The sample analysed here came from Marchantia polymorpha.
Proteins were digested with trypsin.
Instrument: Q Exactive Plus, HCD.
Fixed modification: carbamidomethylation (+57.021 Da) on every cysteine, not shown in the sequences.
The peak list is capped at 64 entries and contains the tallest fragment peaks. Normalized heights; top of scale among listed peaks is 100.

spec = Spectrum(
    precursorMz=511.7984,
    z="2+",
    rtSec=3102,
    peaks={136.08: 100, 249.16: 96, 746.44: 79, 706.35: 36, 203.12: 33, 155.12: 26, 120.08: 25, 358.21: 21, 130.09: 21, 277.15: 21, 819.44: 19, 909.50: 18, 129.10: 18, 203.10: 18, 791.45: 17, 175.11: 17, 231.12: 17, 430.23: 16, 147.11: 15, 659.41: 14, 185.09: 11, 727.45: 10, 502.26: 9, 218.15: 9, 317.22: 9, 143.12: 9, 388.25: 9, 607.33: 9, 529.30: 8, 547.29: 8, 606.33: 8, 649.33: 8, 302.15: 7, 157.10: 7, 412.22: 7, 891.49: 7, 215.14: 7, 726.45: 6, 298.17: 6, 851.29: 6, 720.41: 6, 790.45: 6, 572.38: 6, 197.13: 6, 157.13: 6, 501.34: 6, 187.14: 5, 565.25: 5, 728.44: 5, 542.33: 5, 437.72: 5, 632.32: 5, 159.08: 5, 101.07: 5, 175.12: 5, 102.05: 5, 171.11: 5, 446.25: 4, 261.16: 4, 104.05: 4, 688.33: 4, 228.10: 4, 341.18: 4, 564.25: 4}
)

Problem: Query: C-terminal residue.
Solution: Residue: lysine (K).

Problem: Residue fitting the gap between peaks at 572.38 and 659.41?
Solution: Observed difference: 87.03. Matching residue: serine (S). Residue mass: 87.03.

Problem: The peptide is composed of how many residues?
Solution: Residue count: 10.

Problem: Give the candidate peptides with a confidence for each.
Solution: LYSSALAVAK
Estimated probability: 99%
Competing matches: none

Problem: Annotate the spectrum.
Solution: y1-18 = 129.10, y1-17 = 130.09, imm(Y) = 136.08, int AV-28 = 143.12, y1 = 147.11, int SA = 159.08, int AV = 171.11, y2 = 218.15, a2 = 249.16, b2 = 277.15, y3 = 317.22, y4 = 388.25, y9-18(2+) = 446.25, y6 = 572.38, y7 = 659.41, y8 = 746.44, y9-18 = 891.49, y9 = 909.50

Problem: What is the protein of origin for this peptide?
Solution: Uncharacterized protein (AXG93_285s1480, A0A176VRK3), residues 26 to 35.

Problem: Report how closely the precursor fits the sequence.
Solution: m/z (calc) = 511.7977; error = +1.4 ppm.